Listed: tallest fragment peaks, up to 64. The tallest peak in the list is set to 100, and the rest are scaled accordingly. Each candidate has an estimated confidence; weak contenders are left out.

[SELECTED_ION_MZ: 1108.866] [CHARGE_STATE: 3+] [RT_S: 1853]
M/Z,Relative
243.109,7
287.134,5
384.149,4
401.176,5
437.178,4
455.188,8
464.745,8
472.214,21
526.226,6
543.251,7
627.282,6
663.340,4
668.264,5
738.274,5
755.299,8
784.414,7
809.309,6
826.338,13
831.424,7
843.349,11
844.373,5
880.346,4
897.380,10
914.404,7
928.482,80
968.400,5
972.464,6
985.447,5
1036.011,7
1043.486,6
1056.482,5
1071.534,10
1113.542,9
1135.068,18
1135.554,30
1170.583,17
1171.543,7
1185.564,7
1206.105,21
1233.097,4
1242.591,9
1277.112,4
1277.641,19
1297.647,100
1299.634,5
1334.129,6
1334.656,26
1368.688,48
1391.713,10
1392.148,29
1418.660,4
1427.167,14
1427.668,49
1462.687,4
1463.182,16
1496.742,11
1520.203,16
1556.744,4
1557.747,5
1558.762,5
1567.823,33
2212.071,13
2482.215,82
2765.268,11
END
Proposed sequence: SAQNAADNAAAAGAATNATDAKAPSGQPPASSVTNR
Conf.: 0.90
Other candidates: none
Formula: C133H218N46O54 | Share of listed intensity explained: 65% | Cleavages seen: 17 of 35 | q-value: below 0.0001 | Measured neutral mass: 3323.576 Da | Order taken from the database: S1-Q3, D7-N8, A14-D20, A21-K22, P24-Q27, P29-A30, V33-R36
Fragment assignments: 243.109 internal QN | 287.134 b_3+ | 384.149 b_4-NH3+ | 401.176 b_4+ | 455.188 b_5-NH3+ | 464.745 y_9++ | 472.214 b_5+ | 526.226 b_6-NH3+ | 543.251 b_6+ | 663.340 y_6+ | 755.299 b_8-NH3+ | 784.414 y_16++ | 826.338 b_9-NH3+ | 831.424 y_8+ | 843.349 b_9+ | 897.380 b_10-NH3+ | 914.404 b_10+ | 928.482 y_9+ | 968.400 b_11-NH3+ | 985.447 b_11+ | 1056.482 b_12+ | 1135.068 y_24++ | 1170.583 y_25++ | 1206.105 y_26++ | 1233.097 y_27-NH3++ | 1277.112 y_28++ | 1297.647 y_13+ | 1368.688 y_14+ | 1418.660 b_32++ | 1427.167 y_31++ | 1462.687 y_32++ | 1567.823 y_16+ | 2212.071 y_23+ | 2482.215 y_27+ | 2765.268 y_30-NH3+

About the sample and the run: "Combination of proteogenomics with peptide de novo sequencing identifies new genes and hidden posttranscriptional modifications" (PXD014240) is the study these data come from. This sample is of Sordaria macrospora origin. Sample details: strain: R19027 (wild type); genotype: wild type; genome: PRJNA391581; material: mycelium; time: 7 days; medium: BMM liquid medium; method: trypsin digestion, pH 8. Proteins were digested with trypsin.